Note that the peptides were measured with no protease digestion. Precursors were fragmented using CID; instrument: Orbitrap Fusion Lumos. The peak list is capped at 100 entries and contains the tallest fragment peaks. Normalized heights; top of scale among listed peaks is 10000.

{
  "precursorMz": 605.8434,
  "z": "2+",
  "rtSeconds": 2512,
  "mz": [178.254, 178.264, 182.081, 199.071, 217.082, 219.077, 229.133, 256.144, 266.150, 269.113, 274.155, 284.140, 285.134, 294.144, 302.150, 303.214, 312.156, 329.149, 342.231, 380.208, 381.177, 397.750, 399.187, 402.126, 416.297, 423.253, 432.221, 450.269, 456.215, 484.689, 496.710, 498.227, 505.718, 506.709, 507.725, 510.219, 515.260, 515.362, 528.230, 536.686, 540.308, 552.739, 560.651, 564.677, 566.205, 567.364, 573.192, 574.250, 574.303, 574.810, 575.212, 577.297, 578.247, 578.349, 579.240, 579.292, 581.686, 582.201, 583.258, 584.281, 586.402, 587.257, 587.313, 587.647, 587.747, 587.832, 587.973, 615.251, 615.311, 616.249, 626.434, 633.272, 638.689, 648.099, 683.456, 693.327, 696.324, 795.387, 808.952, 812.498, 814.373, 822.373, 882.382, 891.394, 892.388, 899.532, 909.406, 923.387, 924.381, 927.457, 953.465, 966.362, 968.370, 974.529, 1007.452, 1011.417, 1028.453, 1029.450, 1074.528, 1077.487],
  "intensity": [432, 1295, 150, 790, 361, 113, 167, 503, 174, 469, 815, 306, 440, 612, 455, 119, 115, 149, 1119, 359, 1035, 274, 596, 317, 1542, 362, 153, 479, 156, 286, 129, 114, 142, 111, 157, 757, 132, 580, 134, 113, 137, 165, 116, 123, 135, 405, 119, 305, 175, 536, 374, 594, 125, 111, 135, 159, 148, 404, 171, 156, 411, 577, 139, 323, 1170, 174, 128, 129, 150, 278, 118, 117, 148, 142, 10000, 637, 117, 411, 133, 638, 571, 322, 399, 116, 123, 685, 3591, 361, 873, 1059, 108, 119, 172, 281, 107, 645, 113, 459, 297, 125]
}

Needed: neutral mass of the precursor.
Neutral mass: 1209.672 Da; formula: (m/z − 1.00728) × 2.

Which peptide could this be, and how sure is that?
[-17.0265]-QTVSEPAVIKR [confident, 99%]

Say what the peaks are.
683.456: y6, 416.297: y3, 342.231: y6++, 381.177: b4-H2O, 199.071: SE-H2O internal, 510.219: b5-H2O, 899.532: y8, 812.498: y7, 294.144: b3-H2O, 399.187: b4, 515.362: y4, 450.269: y8++, 586.402: y5, 795.387: b8, 217.082: SE internal, 397.750: y7-H2O++, 528.230: b5, 303.214: y2, 696.324: b7, 312.156: b3

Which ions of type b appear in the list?
b3, b4, b5, b7 and b8.

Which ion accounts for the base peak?
You are looking at y6 at m/z 683.456, which corresponds to the last 6 residues (PAVIKR), charge 1+.